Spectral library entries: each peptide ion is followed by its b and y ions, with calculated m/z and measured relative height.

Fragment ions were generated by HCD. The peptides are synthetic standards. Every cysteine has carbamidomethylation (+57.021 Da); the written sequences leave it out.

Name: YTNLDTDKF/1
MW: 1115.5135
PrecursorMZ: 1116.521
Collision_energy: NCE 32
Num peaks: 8
265.12 55 b_2
294.18 59 y_2
379.16 91 b_3
510.26 68 y_4
607.27 100 b_5
625.28 76 y_5
823.35 46 b_7
852.41 61 y_7

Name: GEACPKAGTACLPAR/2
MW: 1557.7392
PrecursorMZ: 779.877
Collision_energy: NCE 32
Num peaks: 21
175.12 12 y_1
187.07 27 b_2
258.11 26 b_3
343.21 16 y_3
418.14 9 b_4
456.29 4 y_4
522.78 15 y_10 2+
571.31 57 y_11 2+
616.32 6 y_5
651.33 16 y_12 2+
686.84 18 y_13 2+
687.36 23 y_6
714.32 10 b_7
788.41 9 y_7
845.43 63 y_8
916.47 77 y_9
943.43 2 b_10
1044.56 17 y_10
1141.61 100 y_11
1216.54 3 b_12
1301.65 4 y_12

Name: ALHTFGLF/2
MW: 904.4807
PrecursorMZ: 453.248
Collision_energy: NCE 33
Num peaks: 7
166.09 100 y_1
279.17 6 y_2
322.19 22 b_3
423.24 13 b_4
570.30 4 b_5
627.32 51 b_6
740.41 10 b_7

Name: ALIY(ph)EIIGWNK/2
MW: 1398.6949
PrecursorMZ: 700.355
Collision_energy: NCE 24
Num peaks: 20
147.11 4 y_1
185.13 26 b_2
261.16 24 y_2
298.21 11 b_3
447.24 7 y_3
504.26 67 y_4
541.24 9 b_4
608.29 100 y_9 2+
617.34 25 y_5
664.84 14 y_10 2+
670.28 17 b_5
730.42 10 y_6
783.37 31 b_6
859.47 15 y_7
896.45 20 b_7
953.47 7 b_8
1102.50 53 y_8
1139.55 8 b_9
1215.58 29 y_9
1253.60 2 b_10

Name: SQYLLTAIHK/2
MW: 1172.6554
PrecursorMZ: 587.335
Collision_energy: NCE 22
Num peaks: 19
147.11 9 y_1
216.10 93 b_2
284.17 14 y_2
285.17 1 y_5 2+
379.16 42 b_3
397.26 6 y_3
468.29 12 y_4
479.79 22 y_8 2+
492.25 21 b_4
543.82 4 y_9 2+
569.34 38 y_5
605.33 9 b_5
682.42 51 y_6
706.38 3 b_6
777.41 2 b_7
795.51 44 y_7
890.50 3 b_8
958.57 100 y_8
1027.56 8 b_9

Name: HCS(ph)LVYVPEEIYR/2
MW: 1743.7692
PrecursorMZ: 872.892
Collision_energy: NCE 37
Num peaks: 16
175.12 23 y_1
298.10 87 b_2
338.18 6 y_2
451.27 17 y_3
465.10 6 b_3
578.18 3 b_4
580.31 22 y_4
677.25 13 b_5
709.35 3 y_5
806.40 100 y_6
840.31 8 b_6
905.47 40 y_7
939.38 5 b_7
1068.54 90 y_8
1167.60 44 y_9
1280.69 40 y_10

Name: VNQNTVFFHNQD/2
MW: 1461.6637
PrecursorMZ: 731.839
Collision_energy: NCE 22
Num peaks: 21
214.12 31 b_2
262.10 8 y_2
342.18 23 b_3
376.15 8 y_3
456.22 15 b_4
513.21 27 y_4
557.27 19 b_5
625.28 54 y_10 2+
656.34 27 b_6
660.27 42 y_5
665.32 35 b_11 2+
682.30 42 y_11 2+
803.40 8 b_7
807.34 100 y_6
906.41 35 y_7
950.47 8 b_8
1007.46 31 y_8
1087.53 8 b_9
1121.50 38 y_9
1201.57 4 b_10
1249.56 15 y_10